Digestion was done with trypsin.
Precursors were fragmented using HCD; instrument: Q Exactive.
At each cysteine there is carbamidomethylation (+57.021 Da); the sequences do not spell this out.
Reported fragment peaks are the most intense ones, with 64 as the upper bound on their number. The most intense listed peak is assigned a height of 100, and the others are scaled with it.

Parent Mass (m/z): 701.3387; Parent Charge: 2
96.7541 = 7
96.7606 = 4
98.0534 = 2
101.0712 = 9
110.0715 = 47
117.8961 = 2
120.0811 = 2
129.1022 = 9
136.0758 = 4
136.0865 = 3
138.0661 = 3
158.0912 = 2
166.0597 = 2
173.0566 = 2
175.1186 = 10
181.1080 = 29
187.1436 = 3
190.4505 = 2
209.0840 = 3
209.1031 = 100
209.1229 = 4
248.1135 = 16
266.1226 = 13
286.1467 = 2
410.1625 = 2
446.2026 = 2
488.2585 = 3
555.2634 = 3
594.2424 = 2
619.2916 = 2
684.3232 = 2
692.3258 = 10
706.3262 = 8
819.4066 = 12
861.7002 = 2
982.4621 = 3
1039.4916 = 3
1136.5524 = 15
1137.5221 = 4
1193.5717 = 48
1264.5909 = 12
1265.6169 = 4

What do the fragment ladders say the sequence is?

The precursor, m/z 701.3387 with charge state 2+, has neutral mass 1400.663 Da.

y series, C-terminal end first, starting from the mass of water plus a proton (19.018):
y1 175.1186: +156.1008 = R
y? 488.2585: +313.1399 = a gap, left open
y? 619.2916: +131.0331 = M
y? 706.3262: +87.0346 = S
y? 819.4066: +113.0804 = L/I
y? 982.4621: +163.0555 = Y
y? 1039.4916: +57.0295 = G
y? 1136.5524: +97.0608 = P
y? 1193.5717: +57.0193 = G
y? 1264.5909: +71.0192 = A
From the final y ion to the whole peptide (MH+): 137.08 = H

b ladder from the N-terminus, baseline proton = 1.007:
b2 209.1031: +208.0958 = a gap that could be A + H
b3 266.1226: +57.0195 = G

Reading, N- to C-terminus: HAGPGYLSM[313.1399 Da]R (unresolved stretches are given as masses). Each L may be isoleucine.

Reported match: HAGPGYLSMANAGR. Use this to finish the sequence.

The gap of 313.1399 is ANAG, calculated 313.139.
Calculated mass 1400.662 Da; observed 1400.663 Da.

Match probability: 0.99
Labelled peaks: b(2)+ 209.1031; y(12)+ 1193.5717; imm. H 110.0715; a(2)+ 181.1080; b(3)-H2O+ 248.1135; y(11)+ 1136.5524; b(3)+ 266.1226; y(8)+ 819.4066; y(13)+ 1264.5909; y(1)+ 175.1186; prec-H2O++ 692.3258; y(7)+ 706.3262; imm. Y 136.0758; y(5)+ 488.2585; y(10)+ 1039.4916; y(9)+ 982.4621; y(1)-NH3+ 158.0912; y(6)+ 619.2916; y(3)-NH3+ 286.1467